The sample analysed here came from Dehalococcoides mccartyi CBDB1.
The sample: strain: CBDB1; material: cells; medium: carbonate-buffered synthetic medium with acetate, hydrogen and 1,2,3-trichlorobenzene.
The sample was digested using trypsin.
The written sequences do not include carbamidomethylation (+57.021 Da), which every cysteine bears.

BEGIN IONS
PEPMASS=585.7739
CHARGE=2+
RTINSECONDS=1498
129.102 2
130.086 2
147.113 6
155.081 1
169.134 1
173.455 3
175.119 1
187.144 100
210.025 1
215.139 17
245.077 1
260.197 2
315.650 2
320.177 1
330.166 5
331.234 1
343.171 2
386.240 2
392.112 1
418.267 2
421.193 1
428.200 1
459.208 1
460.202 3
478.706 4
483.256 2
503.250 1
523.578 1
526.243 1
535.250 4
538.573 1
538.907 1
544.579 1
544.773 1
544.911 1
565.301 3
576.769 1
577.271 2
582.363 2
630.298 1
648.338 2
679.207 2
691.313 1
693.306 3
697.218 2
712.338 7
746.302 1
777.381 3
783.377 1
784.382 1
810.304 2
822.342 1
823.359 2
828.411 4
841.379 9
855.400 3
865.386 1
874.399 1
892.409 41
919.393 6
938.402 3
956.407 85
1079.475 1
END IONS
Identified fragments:
187.144 → a2
956.407 → y8
892.409 → y8-CH4SO
215.139 → b2
841.379 → y7
712.338 → y6
147.113 → y1
330.166 → b3
478.706 → y8²⁺
535.250 → y9²⁺
777.381 → y7-CH4SO
938.402 → y8-H2O
565.301 → y5
418.267 → y4
260.197 → y2
130.086 → y1-NH3
648.338 → y6-CH4SO
129.102 → y1-H2O
577.271 → precursor-H2O²⁺ M+1
331.234 → y3
576.769 → precursor-H2O²⁺
245.077 → internal DE
392.112 → internal DEM[Oxidation]
503.250 → y9-CH4SO²⁺
459.208 → b4
421.193 → y7²⁺
526.243 → y9-H2O²⁺
First choice: TIDEM[Oxidation]M[Oxidation]SAIK (99%)
Modifications: oxidation on M5 and oxidation on M6; Formula: C47H83N11O19S2; Calculated monoisotopic mass: 1169.5308 Da; Precursor mass error: +2.1 ppm; Share of listed intensity explained: 82%; Protein match: Large ribosomal subunit protein bL12 (rplL, Q3ZXY0); Protein positions: 2-11; Organism: Dehalococcoides mccartyi; Neutral mass: 1169.533 Da